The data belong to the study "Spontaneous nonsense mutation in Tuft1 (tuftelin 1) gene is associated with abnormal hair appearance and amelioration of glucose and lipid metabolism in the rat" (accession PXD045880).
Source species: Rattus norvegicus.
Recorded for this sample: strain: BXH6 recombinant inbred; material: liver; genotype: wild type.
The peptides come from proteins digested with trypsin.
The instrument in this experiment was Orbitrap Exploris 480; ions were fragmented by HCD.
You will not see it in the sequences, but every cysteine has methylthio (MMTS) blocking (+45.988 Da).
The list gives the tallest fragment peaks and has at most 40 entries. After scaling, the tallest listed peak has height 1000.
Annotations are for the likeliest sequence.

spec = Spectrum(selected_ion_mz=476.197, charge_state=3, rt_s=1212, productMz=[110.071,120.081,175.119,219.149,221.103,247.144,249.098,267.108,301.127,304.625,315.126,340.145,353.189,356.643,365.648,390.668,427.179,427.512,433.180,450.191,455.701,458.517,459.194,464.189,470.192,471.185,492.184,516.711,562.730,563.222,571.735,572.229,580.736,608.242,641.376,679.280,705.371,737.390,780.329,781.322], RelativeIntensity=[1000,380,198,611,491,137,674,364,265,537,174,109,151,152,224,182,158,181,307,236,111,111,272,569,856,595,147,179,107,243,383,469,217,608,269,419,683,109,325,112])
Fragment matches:
175.119	y1
471.185	y3
608.242	y4
304.625	y4(2+)
679.280	y5
340.145	y5(2+)
780.329	y6
390.668	y6(2+)
459.194	y7(2+)
516.711	y8(2+)
580.736	y9(2+)
433.180	y10(3+)
267.108	b2
450.191	y7-18(2+)
571.735	y9-18(2+)
572.229	y9-17(2+)
249.098	b2-18
492.184	b4-18
315.126	b5-18(2+)
365.648	b6-18(2+)
470.192	p-18(3+)
110.071	imm(H)
120.081	imm(F)
Interpretation: EHQDHTAHCFR
Chance of being right: 99%
Formula: C58H83N21O18S2
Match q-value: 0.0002
Protein's organism: Rattus norvegicus
Observed mass: 1425.569 Da